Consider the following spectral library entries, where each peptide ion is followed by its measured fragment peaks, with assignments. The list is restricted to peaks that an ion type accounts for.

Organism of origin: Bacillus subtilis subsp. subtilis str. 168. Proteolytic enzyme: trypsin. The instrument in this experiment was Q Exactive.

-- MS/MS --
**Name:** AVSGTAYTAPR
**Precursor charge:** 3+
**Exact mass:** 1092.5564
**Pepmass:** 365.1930
Product m/z,rel. int. %,Ion
136.076,100,imm Y
175.119,29,y1
214.116,9,y4-NH3²⁺
240.134,18,b3-H2O
255.145,37,y2-NH3
258.145,59,b3
272.172,27,y2
444.256,45,y4
589.310,11,y5-H2O
607.319,13,y5
Match probability: 99%

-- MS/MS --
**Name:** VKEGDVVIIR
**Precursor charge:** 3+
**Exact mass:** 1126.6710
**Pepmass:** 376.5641
Product m/z,rel. int. %,Ion
158.092,4,y1-NH3
175.119,43,y1
185.165,8,internal-VI-CO
199.181,11,internal-II-CO
201.146,2,y3²⁺
211.144,2,b2-NH3
213.160,3,internal-VI
227.177,3,internal-II
228.171,6,b2
240.135,4,internal-KE-H2O
258.145,14,internal-KE
265.134,3,b5²⁺
271.177,12,y2-NH3
284.088,3,internal-EGD-H2O
288.203,39,y2
302.099,6,internal-EGD
384.262,2,y3-NH3
401.167,4,internal-EGDV
401.288,100,y3
430.193,5,internal-KEGD
500.357,29,y4
511.250,3,b5-H2O
529.262,21,b5
600.336,2,a6
628.333,16,b6
Match probability: 99%

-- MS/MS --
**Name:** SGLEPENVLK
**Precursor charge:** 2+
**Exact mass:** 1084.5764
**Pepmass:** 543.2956
Product m/z,rel. int. %,Ion
102.055,12,imm E
117.066,4,a2
129.103,22,y1-H2O
130.087,12,y1-NH3
145.061,10,b2
147.113,26,y1
240.134,6,b3-H2O
258.145,42,b3
260.197,13,y2
300.157,3,internal-GLE
341.147,17,internal-PEN
359.194,5,a4
387.187,4,b4
440.214,25,internal-PENV
473.307,13,y4
553.297,7,internal-PENVL
699.405,100,y6
810.438,38,y7-H2O
828.449,19,y7
Match probability: 99%

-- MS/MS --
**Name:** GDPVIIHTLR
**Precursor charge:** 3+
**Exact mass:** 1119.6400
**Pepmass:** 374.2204
Product m/z,rel. int. %,Ion
110.072,100,imm H
145.061,65,a2
158.094,9,y1-NH3
173.056,54,b2
175.120,63,y1
254.654,13,y4-H2O²⁺
263.659,34,y4²⁺
288.204,9,y2
310.213,38,internal-PVI
316.871,10,y8³⁺
320.201,28,y5²⁺
376.743,14,y6²⁺
389.251,61,y3
508.301,12,y4-H2O
526.309,94,y4
621.378,15,y5-H2O
639.395,95,y5
752.476,92,y6
851.538,12,y7
Match probability: 99%